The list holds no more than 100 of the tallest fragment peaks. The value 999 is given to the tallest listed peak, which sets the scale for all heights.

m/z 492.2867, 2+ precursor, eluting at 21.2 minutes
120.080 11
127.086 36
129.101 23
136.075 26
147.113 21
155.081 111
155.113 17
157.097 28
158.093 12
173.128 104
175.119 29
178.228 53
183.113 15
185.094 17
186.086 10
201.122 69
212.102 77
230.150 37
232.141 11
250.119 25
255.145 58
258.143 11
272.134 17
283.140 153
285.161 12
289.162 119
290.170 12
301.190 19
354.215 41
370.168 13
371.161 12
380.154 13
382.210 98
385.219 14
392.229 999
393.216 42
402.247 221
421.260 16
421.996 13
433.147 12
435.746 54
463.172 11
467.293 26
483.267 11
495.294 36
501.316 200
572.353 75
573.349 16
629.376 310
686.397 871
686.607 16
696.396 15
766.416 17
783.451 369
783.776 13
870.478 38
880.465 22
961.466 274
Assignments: {"int. PG-CO": 127.086, "int. PG": 155.081, "int. SP-CO": 157.097, "y1-NH3": 158.093, "a2": 173.128, "y1": 175.119, "b2-H2O": 183.113, "int. SP": 185.094, "b2": 201.122, "int. PGG": 212.102, "y2": 232.141, "y3-NH3": 272.134, "int. PGGA": 283.140, "y3": 289.162, "int. PGGAV": 382.210, "y4-NH3": 385.219, "y9(2+)": 392.229, "y4": 402.247, "y10(2+)": 435.746, "int. PGGAVL": 495.294, "y5": 501.316, "y6": 572.353, "y7": 629.376, "y8": 686.397, "y9-NH3": 766.416, "y9": 783.451, "y10": 870.478}
First choice: LSPGGAVLGGR - 99%
Calculated monoisotopic mass: 982.5560 Da | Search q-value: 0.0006 | Order not shown by the fragments: none

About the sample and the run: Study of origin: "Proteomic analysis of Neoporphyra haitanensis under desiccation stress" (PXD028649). Sample from Pyropia haitanensis. Recorded for this sample: material: thalli; treatment: hydrated (control). The digesting enzyme was trypsin. Setup: Orbitrap Fusion Lumos, HCD.